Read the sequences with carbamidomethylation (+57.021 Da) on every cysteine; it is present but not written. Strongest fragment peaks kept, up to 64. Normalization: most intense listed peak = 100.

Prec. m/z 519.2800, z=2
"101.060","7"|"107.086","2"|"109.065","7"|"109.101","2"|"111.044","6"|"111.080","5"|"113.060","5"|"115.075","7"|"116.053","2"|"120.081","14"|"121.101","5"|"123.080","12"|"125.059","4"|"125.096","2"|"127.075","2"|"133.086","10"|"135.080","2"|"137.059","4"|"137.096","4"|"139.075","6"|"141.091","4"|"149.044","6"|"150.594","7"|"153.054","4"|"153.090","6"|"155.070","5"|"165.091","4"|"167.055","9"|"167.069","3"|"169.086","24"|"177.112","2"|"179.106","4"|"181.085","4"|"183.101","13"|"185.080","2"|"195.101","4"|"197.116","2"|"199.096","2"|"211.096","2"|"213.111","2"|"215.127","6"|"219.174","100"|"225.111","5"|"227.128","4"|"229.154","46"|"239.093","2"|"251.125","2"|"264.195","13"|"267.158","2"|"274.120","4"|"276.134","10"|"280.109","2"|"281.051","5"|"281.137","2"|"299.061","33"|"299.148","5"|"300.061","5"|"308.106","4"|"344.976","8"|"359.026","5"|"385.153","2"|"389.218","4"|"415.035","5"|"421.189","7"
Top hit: FQICFIPI
Conf.: likely, 80%
Explained peaks:
229.15 y2+
276.13 b2+
389.22 b3+
120.08 Imm-F

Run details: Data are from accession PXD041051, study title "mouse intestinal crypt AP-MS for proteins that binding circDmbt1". The sample comes from Mus musculus. Experimental condition: material: intestinal crypt protein extract; treatment: control RNA probe pull-down; extract: biotin RNA probe pull-down eluate. Digestion: trypsin. Acquisition: HCD on Q Exactive.